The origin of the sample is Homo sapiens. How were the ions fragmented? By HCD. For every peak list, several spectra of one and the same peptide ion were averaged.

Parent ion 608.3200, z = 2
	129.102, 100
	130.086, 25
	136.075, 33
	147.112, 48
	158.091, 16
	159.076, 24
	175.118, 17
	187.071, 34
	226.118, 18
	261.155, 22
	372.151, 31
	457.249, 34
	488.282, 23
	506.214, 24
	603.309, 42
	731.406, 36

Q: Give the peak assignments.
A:
y1 +K	147.11
y2 +N	261.16
y4 +QV	488.28
y5 +D	603.31
y6 +K	731.41
y1-H2O	129.10
y1-NH3	130.09

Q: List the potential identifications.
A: QNLEKDQVNK (confident)

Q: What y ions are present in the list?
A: y1, y2, y4, y5 and y6.

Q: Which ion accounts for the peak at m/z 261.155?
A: Ion: y2. m/z: 261.155. Corresponds to the last 2 residues (NK), charge 1+.

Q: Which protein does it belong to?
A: Rootletin (CROCC, Q5TZA2), residues 412 to 421.